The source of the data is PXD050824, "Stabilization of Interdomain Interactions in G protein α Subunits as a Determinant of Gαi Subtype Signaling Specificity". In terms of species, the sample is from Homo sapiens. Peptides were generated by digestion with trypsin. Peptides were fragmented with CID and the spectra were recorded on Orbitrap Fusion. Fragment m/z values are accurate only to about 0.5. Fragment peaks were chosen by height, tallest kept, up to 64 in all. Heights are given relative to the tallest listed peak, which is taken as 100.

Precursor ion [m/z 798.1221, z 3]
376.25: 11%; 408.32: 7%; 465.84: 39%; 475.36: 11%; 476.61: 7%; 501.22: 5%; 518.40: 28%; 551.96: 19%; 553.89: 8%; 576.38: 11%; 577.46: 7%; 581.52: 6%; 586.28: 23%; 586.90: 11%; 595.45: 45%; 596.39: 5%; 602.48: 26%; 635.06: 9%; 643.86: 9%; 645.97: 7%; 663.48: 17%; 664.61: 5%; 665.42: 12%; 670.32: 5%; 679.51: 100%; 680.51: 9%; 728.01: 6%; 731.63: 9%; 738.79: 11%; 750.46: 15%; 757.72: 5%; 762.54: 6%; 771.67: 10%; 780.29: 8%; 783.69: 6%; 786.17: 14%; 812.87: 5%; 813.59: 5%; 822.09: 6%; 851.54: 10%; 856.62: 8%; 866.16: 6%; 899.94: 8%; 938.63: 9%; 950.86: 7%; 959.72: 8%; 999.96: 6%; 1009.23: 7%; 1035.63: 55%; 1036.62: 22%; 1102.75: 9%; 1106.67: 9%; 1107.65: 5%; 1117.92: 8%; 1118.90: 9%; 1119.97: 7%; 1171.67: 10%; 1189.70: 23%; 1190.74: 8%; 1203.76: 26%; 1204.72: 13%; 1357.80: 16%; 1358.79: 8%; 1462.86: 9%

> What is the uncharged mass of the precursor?
The value is 2391.344 Da, the product of (m/z − 1.00728) and 3.

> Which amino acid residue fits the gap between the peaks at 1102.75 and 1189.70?
The two peaks differ by 86.95; this matches serine (S), residue mass 87.03.

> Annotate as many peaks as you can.
  376.25 y1 +K[+229.1629]
  475.36 y2 +V
  576.38 y3 +T
  663.48 y4 +S
  750.46 y5 +S
  851.54 y6 +T
  938.63 y7 +S
  1035.63 y8 +P
  518.40 y8^2+
  1106.67 y9 +A
  553.89 y9^2+
  1203.76 y10 +P
  602.48 y10^2+
  645.97 y11^2+ +S
  1462.86 y13 +AT
  408.32 b3^2+ +[+229.1629]-K[+229.1629]EV
  465.84 b4^2+ +D
  1102.75 b6 +AT
  551.96 b6^2+
  1189.70 b7 +S
  595.45 b7^2+
  643.86 b8^2+ +P
  1357.80 b9 +A
  679.51 b9^2+
  728.01 b10^2+ +P
  771.67 b11^2+ +S
  822.09 b12^2+ +T
  959.72 b15^2+ +SST
  1009.23 b16^2+ +V
  1171.67 b7-H2O
  635.06 b8-H2O^2+
  670.32 b9-H2O^2+
  762.54 b11-H2O^2+
  856.62 b13-H2O^2+
  899.94 b14-H2O^2+
  664.61 y4 iso1
  1036.62 y8 iso1
  1107.65 y9 iso1
  1190.74 b7 iso1
  1204.72 y10 iso1
  1358.79 b9 iso1

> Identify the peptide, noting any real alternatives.
[+229.1629]-K[+229.1629]EVDATSPAPSTSSTVK[+229.1629], probability 99%

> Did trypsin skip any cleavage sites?
missed=1; after K1.

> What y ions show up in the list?
y1, y2, y3, y4, y5, y6, y7, y8, y9, y10, y11 and y13.